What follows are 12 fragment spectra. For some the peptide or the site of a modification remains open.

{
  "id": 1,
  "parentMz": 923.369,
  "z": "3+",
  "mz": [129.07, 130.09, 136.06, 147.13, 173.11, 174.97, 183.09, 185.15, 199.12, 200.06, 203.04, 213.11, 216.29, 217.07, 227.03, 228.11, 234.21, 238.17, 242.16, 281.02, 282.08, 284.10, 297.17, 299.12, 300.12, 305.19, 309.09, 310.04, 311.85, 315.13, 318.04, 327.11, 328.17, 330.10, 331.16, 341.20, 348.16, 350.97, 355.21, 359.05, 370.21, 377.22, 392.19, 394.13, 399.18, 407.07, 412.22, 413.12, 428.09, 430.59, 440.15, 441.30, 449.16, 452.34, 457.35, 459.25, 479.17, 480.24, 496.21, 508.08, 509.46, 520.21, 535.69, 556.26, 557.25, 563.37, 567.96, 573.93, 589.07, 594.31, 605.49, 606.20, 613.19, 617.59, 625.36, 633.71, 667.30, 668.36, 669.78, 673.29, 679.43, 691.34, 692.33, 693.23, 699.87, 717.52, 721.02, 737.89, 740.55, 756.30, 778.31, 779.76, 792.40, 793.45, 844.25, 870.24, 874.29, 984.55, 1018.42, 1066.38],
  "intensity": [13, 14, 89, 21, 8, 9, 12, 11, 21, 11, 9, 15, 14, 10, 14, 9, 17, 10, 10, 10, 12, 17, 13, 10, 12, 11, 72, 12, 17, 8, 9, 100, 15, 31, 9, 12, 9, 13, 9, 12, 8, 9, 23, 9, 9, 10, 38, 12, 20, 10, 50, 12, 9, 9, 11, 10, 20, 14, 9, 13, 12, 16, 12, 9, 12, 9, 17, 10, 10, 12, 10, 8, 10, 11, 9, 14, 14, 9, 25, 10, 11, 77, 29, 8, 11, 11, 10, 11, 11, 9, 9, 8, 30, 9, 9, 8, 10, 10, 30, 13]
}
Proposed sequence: [Gln->pyro-Glu]-QSQIQVFEDGADTT[Phospho]S[Phospho]PETPDSSASK
Chance of being right: 0.45
Alternatives: [Gln->pyro-Glu]-QSQIQVFEDGADT[Phospho]TS[Phospho]PETPDSSASK, probability 0.45; [Gln->pyro-Glu]-QSQIQVFEDGADT[Phospho]T[Phospho]SPETPDSSASK, probability 0.10
From protein: Dynactin subunit 1 (Dctn1, O08788); Observed mass: 2767.085 Da
Peak annotations, assuming the first:
* 129.07 = y1-H2O
* 130.09 = y1-NH3
* 147.13 = y1
* 199.12 = b2
* 234.21 = y2
* 299.12 = a3
* 305.19 = y3
* 309.09 = b3-H2O
* 327.11 = b3
* 392.19 = y4
* 412.22 = a4
* 440.15 = b4
* 441.30 = b4 iso1
* 479.17 = y5
* 594.31 = y6
* 667.30 = b6
* 673.29 = y7-H2O
* 691.34 = y7
* 692.33 = y7 iso1
* 792.40 = y8
* 793.45 = y8 iso1
* 1018.42 = y10

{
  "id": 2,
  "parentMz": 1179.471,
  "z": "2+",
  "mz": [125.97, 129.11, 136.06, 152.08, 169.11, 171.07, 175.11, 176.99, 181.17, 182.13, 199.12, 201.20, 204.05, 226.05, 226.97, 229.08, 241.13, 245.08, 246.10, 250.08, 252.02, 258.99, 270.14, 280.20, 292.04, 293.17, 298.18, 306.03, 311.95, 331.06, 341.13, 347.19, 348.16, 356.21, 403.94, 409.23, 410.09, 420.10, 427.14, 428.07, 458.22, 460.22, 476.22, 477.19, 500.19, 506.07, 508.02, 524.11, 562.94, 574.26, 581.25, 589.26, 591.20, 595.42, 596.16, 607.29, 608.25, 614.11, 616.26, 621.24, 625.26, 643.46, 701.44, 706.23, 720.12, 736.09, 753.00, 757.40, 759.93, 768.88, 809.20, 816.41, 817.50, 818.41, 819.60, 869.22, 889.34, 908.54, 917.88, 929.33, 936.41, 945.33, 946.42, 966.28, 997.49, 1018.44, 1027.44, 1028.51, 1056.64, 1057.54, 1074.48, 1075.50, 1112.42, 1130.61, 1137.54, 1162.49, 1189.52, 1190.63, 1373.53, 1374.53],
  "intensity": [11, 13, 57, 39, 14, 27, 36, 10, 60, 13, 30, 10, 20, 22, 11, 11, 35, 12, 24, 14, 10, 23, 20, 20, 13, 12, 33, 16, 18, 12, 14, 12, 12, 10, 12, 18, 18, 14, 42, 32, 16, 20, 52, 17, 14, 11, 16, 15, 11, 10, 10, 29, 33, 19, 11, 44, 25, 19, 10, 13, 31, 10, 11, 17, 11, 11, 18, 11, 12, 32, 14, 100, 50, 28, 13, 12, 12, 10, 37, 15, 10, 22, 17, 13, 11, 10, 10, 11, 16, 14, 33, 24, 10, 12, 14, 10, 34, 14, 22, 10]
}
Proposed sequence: [Dehydrated]-EGEEPTVYS[Phospho]DDEEPKDETAR
Chance of being right: 0.95
Cleavages seen: 14 of 19; From protein: Membrane-associated progesterone receptor component 1 (Pgrmc1, O55022); Observed mass: 2356.927 Da
Peak annotations:
* 136.06 = immonium Y
* 169.11 = b2
* 175.11 = y1
* 229.08 = y2-NH3
* 246.10 = y2
* 270.14 = a3
* 298.18 = b3
* 347.19 = y3
* 427.14 = b4
* 458.22 = y4-H2O
* 476.22 = y4
* 477.19 = y4 iso1
* 524.11 = b5
* 574.26 = y5-NH3
* 591.20 = y5
* 595.42 = y10^2+
* 607.29 = b6-H2O
* 625.26 = b6
* 706.23 = b7-H2O
* 768.88 = y13-H3PO4^2+
* 816.41 = y7
* 817.50 = y7 iso1
* 917.88 = y15^2+
* 945.33 = y8
* 1074.48 = y9
* 1075.50 = y9 iso1
* 1130.61 = p-H3PO4^2+
* 1189.52 = y10
* 1190.63 = y10 iso1
* 1373.53 = y12-H3PO4
* 1374.53 = y12-H3PO4 iso1

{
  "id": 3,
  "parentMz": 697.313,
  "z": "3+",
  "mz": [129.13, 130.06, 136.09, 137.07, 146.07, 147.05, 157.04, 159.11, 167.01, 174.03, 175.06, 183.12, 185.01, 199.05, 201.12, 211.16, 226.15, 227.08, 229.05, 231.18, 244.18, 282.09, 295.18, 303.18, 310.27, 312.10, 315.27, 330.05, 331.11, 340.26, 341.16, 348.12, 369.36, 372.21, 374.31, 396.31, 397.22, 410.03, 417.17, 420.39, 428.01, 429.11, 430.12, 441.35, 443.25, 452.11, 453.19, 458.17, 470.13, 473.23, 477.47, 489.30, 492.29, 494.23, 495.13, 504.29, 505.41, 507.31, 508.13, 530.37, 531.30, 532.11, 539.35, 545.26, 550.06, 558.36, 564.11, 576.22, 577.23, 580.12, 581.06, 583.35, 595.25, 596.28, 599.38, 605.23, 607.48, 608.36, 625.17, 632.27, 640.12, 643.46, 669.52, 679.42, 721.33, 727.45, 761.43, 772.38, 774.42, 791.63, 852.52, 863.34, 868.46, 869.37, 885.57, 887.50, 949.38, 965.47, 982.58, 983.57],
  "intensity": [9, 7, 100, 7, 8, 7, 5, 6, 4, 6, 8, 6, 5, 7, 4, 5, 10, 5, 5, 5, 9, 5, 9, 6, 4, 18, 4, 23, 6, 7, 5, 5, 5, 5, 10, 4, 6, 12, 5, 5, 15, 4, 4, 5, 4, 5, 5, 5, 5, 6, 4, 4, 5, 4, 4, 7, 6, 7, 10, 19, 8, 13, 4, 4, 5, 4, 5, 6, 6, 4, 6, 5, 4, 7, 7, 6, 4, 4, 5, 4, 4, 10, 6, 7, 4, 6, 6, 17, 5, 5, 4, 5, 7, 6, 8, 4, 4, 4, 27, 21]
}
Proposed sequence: [Acetyl]-MENSPDS[Phospho]PQPLELGVAAGR
Chance of being right: 0.65
Alternatives: [Acetyl]-MENS[Phospho]PDSPQPLELGVAAGR, probability 0.35
From protein: Ubiquitin carboxyl-terminal hydrolase MINDY-2 (Mindy2, Q6PDI6); Observed mass: 2088.917 Da
Peak annotations, assuming the first:
* 146.07 = a1
* 174.03 = b1
* 175.06 = y1
* 374.31 = y4
* 417.17 = b3
* 504.29 = b4
* 530.37 = y6
* 531.30 = y6 iso1
* 643.46 = y7
* 982.58 = y10
* 983.57 = y10 iso1

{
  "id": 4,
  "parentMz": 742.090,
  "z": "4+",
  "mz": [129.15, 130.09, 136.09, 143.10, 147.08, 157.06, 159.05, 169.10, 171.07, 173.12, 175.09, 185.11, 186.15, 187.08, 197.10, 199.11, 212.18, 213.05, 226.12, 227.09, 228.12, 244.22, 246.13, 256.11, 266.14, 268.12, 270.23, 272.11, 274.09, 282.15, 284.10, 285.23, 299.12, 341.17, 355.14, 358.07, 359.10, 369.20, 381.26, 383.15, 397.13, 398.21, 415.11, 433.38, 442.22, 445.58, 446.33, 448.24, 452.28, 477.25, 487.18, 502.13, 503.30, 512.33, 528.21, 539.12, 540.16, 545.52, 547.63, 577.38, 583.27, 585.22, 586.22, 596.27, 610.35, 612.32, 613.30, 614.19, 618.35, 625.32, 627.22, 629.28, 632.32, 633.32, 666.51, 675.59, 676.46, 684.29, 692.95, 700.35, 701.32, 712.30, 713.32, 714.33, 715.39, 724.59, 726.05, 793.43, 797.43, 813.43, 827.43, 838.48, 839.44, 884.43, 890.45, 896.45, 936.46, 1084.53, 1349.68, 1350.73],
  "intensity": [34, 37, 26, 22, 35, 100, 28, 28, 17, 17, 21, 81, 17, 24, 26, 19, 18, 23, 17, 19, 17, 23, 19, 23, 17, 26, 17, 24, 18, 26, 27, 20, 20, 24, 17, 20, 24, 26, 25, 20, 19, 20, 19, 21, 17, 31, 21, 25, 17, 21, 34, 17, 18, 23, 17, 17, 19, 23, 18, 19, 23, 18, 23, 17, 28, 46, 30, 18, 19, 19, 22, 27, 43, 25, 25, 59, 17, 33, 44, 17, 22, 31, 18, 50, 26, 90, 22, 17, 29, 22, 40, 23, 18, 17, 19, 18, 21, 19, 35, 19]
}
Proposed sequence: none found
Observed mass: 2964.331 Da

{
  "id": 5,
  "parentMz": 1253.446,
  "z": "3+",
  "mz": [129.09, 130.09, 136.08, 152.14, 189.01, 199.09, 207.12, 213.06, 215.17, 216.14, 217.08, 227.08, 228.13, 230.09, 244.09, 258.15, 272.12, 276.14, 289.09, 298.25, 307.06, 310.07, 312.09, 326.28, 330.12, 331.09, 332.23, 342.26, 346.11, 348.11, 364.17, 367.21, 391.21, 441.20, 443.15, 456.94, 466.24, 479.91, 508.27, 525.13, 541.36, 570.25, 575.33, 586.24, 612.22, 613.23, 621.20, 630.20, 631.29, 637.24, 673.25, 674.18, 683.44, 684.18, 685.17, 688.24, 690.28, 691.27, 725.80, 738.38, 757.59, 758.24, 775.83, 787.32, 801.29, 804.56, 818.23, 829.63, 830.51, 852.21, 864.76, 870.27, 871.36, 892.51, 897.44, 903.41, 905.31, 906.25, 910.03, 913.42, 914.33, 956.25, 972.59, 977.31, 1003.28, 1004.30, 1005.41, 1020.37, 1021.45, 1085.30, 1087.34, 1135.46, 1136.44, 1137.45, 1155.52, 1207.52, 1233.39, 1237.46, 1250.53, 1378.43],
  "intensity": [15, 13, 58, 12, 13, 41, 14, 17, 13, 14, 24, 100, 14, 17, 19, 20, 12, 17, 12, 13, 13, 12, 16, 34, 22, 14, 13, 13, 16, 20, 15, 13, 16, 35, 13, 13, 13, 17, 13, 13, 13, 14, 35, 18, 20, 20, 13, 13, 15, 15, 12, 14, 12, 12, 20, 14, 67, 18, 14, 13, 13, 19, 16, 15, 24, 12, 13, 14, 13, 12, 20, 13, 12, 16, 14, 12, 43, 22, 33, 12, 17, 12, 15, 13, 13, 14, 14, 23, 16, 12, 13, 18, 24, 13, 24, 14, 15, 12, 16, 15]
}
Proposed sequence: unknown
Observed mass: 3757.316 Da

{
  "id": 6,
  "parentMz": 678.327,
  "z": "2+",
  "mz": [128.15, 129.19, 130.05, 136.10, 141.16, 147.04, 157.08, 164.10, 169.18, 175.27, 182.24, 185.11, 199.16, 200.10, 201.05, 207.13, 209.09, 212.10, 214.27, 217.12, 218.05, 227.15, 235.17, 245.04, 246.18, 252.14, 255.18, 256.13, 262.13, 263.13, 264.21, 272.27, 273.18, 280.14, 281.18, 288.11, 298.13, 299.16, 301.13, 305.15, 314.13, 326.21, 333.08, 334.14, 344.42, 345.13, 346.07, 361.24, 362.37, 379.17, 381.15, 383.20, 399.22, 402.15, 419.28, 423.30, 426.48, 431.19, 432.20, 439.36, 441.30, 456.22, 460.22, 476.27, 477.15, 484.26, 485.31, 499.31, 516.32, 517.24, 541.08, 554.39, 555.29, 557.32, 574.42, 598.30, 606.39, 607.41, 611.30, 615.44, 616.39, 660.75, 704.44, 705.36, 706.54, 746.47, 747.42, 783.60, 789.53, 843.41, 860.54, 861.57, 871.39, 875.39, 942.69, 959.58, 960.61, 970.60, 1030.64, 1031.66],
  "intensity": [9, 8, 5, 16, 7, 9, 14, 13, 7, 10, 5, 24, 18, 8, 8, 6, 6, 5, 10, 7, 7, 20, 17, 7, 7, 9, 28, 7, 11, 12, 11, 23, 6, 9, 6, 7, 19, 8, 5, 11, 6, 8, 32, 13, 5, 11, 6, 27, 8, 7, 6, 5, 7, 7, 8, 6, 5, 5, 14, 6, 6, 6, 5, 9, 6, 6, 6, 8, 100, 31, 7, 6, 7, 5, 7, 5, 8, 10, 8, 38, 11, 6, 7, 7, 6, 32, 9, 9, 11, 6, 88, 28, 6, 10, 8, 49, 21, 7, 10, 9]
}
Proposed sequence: no peptide assigned
Observed mass: 1354.639 Da

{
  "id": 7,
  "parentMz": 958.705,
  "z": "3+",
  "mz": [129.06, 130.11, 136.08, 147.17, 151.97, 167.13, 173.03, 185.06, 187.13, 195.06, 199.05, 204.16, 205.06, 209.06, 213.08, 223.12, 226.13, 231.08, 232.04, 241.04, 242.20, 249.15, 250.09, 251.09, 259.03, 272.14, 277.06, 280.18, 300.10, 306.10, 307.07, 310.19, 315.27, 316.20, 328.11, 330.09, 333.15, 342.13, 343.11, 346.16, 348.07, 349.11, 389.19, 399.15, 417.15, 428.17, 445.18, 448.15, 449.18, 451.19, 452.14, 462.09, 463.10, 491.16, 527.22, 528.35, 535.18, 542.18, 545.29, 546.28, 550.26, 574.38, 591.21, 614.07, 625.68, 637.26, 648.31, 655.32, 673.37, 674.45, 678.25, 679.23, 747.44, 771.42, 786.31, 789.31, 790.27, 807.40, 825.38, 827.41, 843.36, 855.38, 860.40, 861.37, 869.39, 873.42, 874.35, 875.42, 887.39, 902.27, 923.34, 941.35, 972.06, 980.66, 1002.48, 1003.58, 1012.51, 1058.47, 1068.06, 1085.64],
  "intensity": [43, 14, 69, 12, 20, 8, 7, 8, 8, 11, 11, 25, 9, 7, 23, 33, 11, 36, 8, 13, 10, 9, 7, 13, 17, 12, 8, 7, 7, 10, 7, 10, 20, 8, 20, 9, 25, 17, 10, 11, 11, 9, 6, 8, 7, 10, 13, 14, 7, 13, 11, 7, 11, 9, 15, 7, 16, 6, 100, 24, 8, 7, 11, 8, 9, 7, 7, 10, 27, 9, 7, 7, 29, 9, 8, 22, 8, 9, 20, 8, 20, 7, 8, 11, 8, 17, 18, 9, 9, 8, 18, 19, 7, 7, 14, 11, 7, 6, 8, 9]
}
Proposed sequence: EESYES[Phospho]S[Phospho]GEHESLTM[Oxidation]ESLKPDEGK
Chance of being right: 0.60
Alternatives: EES[Phospho]YES[Phospho]SGEHESLTM[Oxidation]ESLKPDEGK, probability 0.15; EES[Phospho]YESS[Phospho]GEHESLTM[Oxidation]ESLKPDEGK, probability 0.10
From protein: Microtubule-associated protein 2 (Map2, P20357); Observed mass: 2873.093 Da
Peak annotations, assuming the first:
* 129.06 = y1-H2O
* 136.08 = immonium Y
* 147.17 = y1
* 167.13 = y3^2+
* 187.13 = y2-NH3
* 204.16 = y2
* 231.08 = a2
* 241.04 = b2-H2O
* 259.03 = b2
* 328.11 = b3-H2O
* 333.15 = y3
* 346.16 = b3
* 448.15 = y4
* 491.16 = b4-H2O
* 527.22 = y5-H2O or y14^3+
* 545.29 = y5
* 546.28 = y5 iso1
* 648.31 = b10^2+
* 655.32 = y6-H2O
* 673.37 = y6
* 674.45 = y6 iso1
* 786.31 = y7
* 873.42 = y8
* 923.34 = y16^2+
* 1002.48 = y9
* 1003.58 = y9 iso1

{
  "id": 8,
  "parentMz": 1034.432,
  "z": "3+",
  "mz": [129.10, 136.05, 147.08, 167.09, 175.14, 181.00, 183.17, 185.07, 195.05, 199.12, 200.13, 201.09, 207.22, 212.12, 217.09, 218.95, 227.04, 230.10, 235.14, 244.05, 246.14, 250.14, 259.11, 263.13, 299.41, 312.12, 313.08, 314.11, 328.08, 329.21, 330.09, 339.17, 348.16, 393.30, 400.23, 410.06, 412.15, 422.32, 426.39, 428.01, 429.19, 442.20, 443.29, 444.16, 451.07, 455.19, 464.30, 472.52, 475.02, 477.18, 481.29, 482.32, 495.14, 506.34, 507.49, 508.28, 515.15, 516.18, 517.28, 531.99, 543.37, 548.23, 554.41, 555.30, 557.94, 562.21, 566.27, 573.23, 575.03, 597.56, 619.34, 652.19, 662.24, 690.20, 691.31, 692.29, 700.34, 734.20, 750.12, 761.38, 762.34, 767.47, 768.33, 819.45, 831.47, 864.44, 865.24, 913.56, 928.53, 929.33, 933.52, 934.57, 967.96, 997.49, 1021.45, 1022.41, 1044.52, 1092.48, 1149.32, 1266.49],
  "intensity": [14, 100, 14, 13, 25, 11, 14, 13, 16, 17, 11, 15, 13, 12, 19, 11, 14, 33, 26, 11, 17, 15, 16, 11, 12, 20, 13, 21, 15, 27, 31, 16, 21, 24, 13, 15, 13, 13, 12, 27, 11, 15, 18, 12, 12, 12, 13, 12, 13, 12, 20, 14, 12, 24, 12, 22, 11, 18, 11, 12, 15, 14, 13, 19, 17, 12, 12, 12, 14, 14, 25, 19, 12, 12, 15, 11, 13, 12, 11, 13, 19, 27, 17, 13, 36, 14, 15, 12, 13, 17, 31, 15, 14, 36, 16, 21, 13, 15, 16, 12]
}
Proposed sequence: not identified
Observed mass: 3100.274 Da

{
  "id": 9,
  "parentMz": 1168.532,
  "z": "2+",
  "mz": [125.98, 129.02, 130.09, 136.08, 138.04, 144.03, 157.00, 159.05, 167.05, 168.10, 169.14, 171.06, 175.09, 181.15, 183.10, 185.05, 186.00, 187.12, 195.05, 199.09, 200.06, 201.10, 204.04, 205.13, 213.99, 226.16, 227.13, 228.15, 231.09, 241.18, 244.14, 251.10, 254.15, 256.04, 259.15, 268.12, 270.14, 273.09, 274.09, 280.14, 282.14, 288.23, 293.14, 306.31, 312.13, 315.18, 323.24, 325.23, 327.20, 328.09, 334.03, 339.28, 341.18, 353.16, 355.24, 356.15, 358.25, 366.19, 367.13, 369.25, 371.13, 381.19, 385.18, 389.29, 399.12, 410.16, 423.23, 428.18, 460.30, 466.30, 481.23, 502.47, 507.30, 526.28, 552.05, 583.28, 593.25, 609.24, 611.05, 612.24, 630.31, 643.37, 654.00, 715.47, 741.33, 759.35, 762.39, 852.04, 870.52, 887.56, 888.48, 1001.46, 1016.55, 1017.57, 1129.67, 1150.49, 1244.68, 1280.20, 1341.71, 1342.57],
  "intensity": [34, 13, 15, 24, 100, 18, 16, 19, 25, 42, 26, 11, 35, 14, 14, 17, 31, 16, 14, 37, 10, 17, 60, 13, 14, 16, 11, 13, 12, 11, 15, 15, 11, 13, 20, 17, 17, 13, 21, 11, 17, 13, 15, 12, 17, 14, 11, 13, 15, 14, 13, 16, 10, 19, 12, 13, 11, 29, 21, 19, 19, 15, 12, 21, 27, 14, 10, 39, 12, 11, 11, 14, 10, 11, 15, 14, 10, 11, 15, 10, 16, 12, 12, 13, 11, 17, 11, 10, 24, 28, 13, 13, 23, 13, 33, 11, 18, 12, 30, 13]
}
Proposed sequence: [Dehydrated]-ETTGGAPTMS[Phospho]PDLEQEQLTIR
Chance of being right: 0.65
Alternatives: [Dehydrated]-ETTGGAPT[Phospho]MSPDLEQEQLTIR, probability 0.15; [Dehydrated]-ET[Phospho]TGGAPTMSPDLEQEQLTIR, probability 0.10
From protein: Reticulon-3 (Rtn3, Q9ES97); Observed mass: 2335.049 Da
Peak annotations, assuming the first:
* 175.09 = y1
* 185.05 = a2
* 195.05 = b2-H2O
* 288.23 = y2
* 353.16 = b4-H2O
* 371.13 = b4
* 389.29 = y3
* 410.16 = b5-H2O
* 428.18 = b5
* 481.23 = b6-H2O
* 502.47 = y4
* 630.31 = y5
* 759.35 = y6
* 870.52 = y7-NH3 or y15-H3PO4^2+
* 887.56 = y7
* 888.48 = y7 iso1
* 1016.55 = y8
* 1017.57 = y8 iso1
* 1129.67 = y9
* 1244.68 = y10
* 1341.71 = y11
* 1342.57 = y11 iso1

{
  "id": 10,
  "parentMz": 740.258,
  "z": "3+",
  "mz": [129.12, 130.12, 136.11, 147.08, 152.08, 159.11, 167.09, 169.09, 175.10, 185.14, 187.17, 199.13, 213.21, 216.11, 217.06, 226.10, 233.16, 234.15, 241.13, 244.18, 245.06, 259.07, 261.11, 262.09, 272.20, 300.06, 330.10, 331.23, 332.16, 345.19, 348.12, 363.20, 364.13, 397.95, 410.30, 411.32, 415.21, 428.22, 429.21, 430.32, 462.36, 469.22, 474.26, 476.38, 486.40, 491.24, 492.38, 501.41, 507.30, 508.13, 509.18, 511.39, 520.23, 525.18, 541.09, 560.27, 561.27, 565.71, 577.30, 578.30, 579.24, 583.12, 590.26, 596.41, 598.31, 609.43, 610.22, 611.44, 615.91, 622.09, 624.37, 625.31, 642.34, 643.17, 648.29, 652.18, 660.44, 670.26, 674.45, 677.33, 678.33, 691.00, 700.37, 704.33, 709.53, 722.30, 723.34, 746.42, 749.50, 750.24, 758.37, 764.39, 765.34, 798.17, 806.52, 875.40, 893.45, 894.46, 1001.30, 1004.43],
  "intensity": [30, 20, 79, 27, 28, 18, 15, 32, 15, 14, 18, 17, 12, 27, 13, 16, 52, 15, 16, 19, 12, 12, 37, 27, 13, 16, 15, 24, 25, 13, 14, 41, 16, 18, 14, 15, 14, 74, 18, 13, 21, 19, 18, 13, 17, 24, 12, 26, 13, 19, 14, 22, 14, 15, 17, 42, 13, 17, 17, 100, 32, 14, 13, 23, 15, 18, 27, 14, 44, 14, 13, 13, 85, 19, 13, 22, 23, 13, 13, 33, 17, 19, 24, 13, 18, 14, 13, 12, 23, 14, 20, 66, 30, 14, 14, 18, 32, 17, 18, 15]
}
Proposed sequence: unknown
Observed mass: 2217.752 Da

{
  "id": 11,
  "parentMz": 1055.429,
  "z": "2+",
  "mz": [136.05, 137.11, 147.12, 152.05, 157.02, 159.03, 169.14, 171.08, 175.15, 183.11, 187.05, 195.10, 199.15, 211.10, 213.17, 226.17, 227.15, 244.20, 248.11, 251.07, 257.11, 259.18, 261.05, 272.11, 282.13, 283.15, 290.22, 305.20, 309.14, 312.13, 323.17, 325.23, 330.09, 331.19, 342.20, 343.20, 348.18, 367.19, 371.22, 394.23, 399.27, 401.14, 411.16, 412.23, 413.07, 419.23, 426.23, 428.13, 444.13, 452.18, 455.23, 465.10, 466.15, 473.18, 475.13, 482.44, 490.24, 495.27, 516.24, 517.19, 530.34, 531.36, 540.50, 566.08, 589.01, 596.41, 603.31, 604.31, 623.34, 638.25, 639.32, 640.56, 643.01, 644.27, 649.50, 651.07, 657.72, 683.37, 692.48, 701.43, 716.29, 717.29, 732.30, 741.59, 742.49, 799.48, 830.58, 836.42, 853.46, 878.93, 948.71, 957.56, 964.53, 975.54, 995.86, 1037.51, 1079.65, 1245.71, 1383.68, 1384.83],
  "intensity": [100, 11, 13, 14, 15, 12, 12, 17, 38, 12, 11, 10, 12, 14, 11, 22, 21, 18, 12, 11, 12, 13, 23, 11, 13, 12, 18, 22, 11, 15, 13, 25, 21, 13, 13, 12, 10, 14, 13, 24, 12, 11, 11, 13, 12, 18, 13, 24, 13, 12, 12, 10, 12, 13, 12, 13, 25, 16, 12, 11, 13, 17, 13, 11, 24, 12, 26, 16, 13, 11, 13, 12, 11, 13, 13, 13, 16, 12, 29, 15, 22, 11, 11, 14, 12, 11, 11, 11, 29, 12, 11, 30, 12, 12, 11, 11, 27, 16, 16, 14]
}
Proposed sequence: [Gln->pyro-Glu]-QVNSTSS[Phospho]PS[Phospho]PEHLLAEDR
Chance of being right: 0.40
Alternatives: [Gln->pyro-Glu]-QVNST[Phospho]SSPS[Phospho]PEHLLAEDR, probability 0.25; [Gln->pyro-Glu]-QVNS[Phospho]TSSPS[Phospho]PEHLLAEDR, probability 0.15; [Gln->pyro-Glu]-QVNSTS[Phospho]SPS[Phospho]PEHLLAEDR, probability 0.10
From protein: Uracil phosphoribosyltransferase homolog (Uprt, B1AVZ0); Observed mass: 2108.843 Da
Peak annotations, assuming the first:
* 175.15 = y1
* 183.11 = a2
* 211.10 = b2
* 272.11 = y2-H2O
* 290.22 = y2
* 325.23 = b3
* 394.23 = b4-H2O
* 412.23 = b4
* 419.23 = y3
* 473.18 = y4-NH3
* 490.24 = y4
* 495.27 = b5-H2O
* 540.50 = y9^2+
* 603.31 = y5
* 716.29 = y6
* 717.29 = y6 iso1
* 799.48 = y13^2+
* 836.42 = y7-NH3 or a8
* 853.46 = y7
* 964.53 = y8-H2O
* 1079.65 = y9
* 1245.71 = y11-H3PO4

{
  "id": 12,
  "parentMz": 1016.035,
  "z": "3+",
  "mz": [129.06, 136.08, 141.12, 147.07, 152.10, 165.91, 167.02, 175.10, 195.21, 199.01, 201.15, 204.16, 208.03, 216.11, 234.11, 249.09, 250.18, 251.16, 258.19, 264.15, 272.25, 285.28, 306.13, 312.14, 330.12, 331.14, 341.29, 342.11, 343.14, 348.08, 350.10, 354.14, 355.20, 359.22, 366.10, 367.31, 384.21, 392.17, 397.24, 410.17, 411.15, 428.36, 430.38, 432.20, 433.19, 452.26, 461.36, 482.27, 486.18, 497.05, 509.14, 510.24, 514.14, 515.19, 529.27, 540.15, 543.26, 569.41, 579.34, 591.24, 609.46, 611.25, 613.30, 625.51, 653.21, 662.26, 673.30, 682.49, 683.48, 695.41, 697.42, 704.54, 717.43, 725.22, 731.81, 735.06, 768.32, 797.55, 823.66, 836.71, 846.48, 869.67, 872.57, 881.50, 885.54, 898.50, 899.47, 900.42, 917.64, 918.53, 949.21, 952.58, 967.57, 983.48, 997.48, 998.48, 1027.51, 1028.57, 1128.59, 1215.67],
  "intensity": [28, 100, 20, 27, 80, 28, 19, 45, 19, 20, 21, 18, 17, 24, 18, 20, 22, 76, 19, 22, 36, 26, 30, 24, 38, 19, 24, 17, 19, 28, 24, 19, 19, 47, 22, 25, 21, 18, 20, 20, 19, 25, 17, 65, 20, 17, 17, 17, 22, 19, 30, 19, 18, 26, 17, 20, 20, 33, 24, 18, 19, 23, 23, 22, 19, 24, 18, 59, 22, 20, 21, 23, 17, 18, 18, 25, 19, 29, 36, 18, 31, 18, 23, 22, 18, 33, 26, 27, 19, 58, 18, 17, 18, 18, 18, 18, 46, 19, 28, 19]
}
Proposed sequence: none found
Observed mass: 3045.083 Da

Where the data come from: organism=Mus musculus. Spectrometer: Orbitrap Fusion Lumos. The fragment scans are low resolution (about ±0.5 m/z).